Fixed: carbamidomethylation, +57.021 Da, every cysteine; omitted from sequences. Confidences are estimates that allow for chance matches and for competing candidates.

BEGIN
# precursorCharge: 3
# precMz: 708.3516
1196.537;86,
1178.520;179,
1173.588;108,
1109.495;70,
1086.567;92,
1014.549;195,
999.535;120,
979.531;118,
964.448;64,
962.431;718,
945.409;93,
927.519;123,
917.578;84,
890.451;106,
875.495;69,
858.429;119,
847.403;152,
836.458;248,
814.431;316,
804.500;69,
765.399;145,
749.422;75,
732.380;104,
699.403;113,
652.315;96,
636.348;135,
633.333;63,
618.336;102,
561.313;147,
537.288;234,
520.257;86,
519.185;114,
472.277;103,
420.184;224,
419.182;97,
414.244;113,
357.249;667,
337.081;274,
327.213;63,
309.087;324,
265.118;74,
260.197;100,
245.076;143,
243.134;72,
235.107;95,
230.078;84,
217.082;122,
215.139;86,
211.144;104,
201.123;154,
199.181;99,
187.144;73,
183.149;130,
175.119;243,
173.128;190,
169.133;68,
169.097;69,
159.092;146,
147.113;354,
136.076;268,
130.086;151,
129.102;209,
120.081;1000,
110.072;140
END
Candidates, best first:
- RGISFGNDDFSIDNLDPLK	99%
PTMs: none
Formula: C93H143N25O32
Error: -0.1 ppm
Bond coverage: 15 of 18
Termini: one end was not made by the enzyme
Order not shown by the fragments: R1-I3, N14-L15
What each peak is: 120.081 imm. F, 962.431 b_9, 357.249 y_3, 147.113 y_1, 814.431 y_7, 129.102 y_1-18, 1014.549 y_9, 173.128 int(IS-28), 1178.520 b_11-18, 201.123 int(IS), 847.403 b_8, 130.086 y_1-17, 561.313 b_5, 183.149 int(PL-28), 927.519 y_8, 414.244 b_4, 699.403 y_6, 211.144 int(PL), 732.380 b_7, 472.277 y_4, 618.336 b_6, 260.197 y_2, 235.107 int(SF), 945.409 b_9-17, 1196.537 b_11, 230.078 int(ND), 1109.495 b_10, 327.213 b_3

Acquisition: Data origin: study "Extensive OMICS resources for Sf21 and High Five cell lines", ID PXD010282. The study's record names Spodoptera frugiperda and Trichoplusia ni. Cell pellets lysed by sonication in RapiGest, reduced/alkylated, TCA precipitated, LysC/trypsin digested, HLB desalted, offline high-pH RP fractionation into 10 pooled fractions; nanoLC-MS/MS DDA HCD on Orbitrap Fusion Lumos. The digesting enzyme was trypsin. Note that fragments of known charge are reported as if singly charged.